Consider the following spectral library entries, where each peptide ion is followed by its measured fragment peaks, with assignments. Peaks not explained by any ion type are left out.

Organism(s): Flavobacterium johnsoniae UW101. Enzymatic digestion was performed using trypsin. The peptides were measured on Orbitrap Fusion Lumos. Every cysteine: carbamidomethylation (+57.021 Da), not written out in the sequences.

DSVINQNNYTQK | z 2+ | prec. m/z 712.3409
129.10: 10% <y1-18>;
136.08: 5% <Y immonium>;
147.11: 11% <y1>;
185.06: 8% <b2-18>;
203.07: 23% <b2>;
243.11: 8% <internal NQ>;
258.15: 14% <y2-17>;
284.12: 100% <b3-18>;
302.13: 31% <b3>;
376.22: 23% <y3>;
539.28: 14% <y4>;
767.37: 26% <y6>;
878.40: 10% <y7-17>;
895.43: 16% <y7>;
992.44: 25% <y8-17>;
1009.47: 70% <y8>;
1105.53: 14% <y9-17>;
1122.55: 36% <y9>
Est. probability: 99%

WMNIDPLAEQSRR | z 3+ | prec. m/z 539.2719
159.09: 22% <W immonium>;
175.12: 5% <y1>;
183.15: 2% <internal PL-28>;
211.14: 2% <internal PL>;
246.09: 2% <internal MN>;
273.66: 2% <y4^2+>;
290.13: 10% <a2>;
318.13: 3% <b2>;
470.26: 4% <y8-17^2+>;
478.77: 100% <y8^2+>;
533.60: 3% <p-17^3+>;
536.28: 7% <y9^2+>;
592.82: 7% <y10^2+>;
649.84: 35% <y11^2+>;
706.84: 2% <y12-17^2+>;
715.36: 27% <y12^2+>;
729.36: 3% <y6-17>;
939.50: 4% <y8-17>;
956.52: 3% <y8>;
1054.53: 3% <y9-17>
Est. probability: 99%

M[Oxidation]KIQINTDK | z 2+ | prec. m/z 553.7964
129.10: 80% <y1-18>;
130.09: 18% <y1-17>;
147.11: 64% <y1>;
212.14: 58% <b2-64>;
259.11: 16% <b2-17>;
262.14: 27% <y2>;
276.14: 48% <b2>;
325.22: 17% <b3-64>;
389.22: 29% <b3>;
477.23: 19% <y4>;
521.80: 52% <p-64^2+>;
590.31: 40% <y5>;
700.36: 22% <y6-18>;
701.35: 35% <y6-17>;
718.37: 51% <y6>;
831.46: 100% <y7>;
896.48: 17% <b8-64>
Est. probability: 99%

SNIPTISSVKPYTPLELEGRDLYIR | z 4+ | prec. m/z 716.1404
171.11: 6% <internal PT-28>;
174.09: 5% <a2>;
175.12: 12% <y1>;
181.10: 7% <internal PT-18>;
185.05: 11% <b2-17>;
187.14: 7% <internal TI-28>;
199.11: 13% <internal PT>;
202.08: 84% <b2>;
215.14: 3% <internal TI>;
228.13: 4% <internal NI>;
287.17: 4% <a3>;
294.18: 7% <internal IPT-18>;
312.19: 4% <internal IPT>;
362.17: 4% <internal PYT>;
399.22: 4% <internal PTIS>;
564.35: 13% <y4>;
585.32: 3% <internal PTISSV>;
737.40: 9% <y12^2+>;
746.07: 6% <y19^3+>;
783.76: 7% <y20^3+>;
787.93: 4% <y13^2+>;
788.43: 5% <y13^2+ isotope>;
817.44: 6% <y21^3+>;
849.80: 44% <y22^3+>;
909.47: 4% <y15-17^2+>;
917.98: 100% <y15^2+>;
982.03: 30% <y16^2+>;
1004.51: 4% <y8-17>;
1031.56: 14% <y17^2+>;
1075.08: 13% <y18^2+>;
1110.09: 5% <y19-17^2+>;
1118.60: 21% <y19^2+>;
1175.14: 3% <y20^2+>;
1175.64: 8% <y20^2+ isotope>;
1456.77: 5% <y12-17>
Est. probability: 99%